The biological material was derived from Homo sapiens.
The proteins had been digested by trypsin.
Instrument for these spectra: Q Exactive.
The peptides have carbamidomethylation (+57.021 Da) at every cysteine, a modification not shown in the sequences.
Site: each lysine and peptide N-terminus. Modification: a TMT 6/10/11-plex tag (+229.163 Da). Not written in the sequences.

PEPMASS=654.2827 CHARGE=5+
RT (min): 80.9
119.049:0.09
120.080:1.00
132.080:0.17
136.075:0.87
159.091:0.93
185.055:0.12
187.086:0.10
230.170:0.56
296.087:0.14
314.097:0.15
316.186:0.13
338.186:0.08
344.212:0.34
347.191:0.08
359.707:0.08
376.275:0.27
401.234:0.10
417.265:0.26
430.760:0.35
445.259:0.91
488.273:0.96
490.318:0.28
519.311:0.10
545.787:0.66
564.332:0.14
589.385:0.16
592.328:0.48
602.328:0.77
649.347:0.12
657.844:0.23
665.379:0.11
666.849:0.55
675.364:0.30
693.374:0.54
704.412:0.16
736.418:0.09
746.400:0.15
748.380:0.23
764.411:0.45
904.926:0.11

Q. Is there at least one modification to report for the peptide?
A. Reportable modification: yes; phosphorylation on S7 and phosphorylation on S11.

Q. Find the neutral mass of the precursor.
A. Mass (neutral) 3266.377 Da, computed as (m/z − 1.00728) × 5.

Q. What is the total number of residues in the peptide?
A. The peptide is 22 residues long.

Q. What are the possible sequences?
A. NTFTAWS[Phospho]DEES[Phospho]DYEIDDRDVNK (confidence 0.98)

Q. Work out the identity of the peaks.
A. 120.08 = immonium F; 136.08 = immonium Y; 159.09 = immonium W; 230.17 = tag ion; 344.21 = b1; 376.28 = y1; 417.27 = a2; 430.76 = y5^2+; 445.26 = b2; 488.27 = y6^2+; 490.32 = y2; 545.79 = y7^2+; 564.33 = a3; 589.39 = y3; 592.33 = b3; 602.33 = y8^2+; 657.84 = y9-H2O^2+; 665.38 = a4; 666.85 = y9^2+; 675.36 = b4-H2O; 693.37 = b4; 704.41 = y4; 736.42 = a5; 746.40 = b5-H2O; 748.38 = y10^2+; 764.41 = b5; 904.93 = y13-H3PO4^2+

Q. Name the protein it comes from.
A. La-related protein 1 (LARP1, Q6PKG0), residues 621 to 642.